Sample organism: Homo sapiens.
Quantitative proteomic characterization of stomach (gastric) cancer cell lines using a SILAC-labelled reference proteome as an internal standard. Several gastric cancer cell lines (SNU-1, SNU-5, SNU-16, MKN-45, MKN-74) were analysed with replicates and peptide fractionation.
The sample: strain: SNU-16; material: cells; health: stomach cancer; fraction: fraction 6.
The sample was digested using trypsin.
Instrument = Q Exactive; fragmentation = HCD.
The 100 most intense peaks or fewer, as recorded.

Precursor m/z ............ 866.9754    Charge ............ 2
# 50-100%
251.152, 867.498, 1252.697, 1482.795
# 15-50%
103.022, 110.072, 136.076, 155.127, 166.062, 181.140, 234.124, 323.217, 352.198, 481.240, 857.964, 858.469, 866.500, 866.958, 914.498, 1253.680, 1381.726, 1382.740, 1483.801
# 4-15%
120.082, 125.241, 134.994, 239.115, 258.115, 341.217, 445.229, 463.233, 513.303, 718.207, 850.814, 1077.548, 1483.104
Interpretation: IHTEPQLSAALEYVR(+6)
Posterior probability: 85%
Could also be: something unlisted, probability 15%
Modified residues: a heavy SILAC label on R15
Mass error: +6.4 ppm
Share of listed intensity explained: 55%
Bond coverage: 5 of 14
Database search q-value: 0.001
Protein's organism: Homo sapiens
Observed mass: 1731.936 Da
Ion assignments: y1 +R(+6) = 181.14, y8 = 914.50, y11 +PQL = 1252.70, y12 +E = 1381.73, y13 +T = 1482.80, b2 +IH = 251.15, b3 +T = 352.20, b4 +E = 481.24, b4-18 = 463.23, b8-17^2+ = 445.23, prec-18^2+ = 857.96, int. HT = 239.12, immonium H = 110.07, immonium Y = 136.08, prec-18^2+ isotope = 858.47, y12 isotope = 1382.74, y13 isotope = 1483.80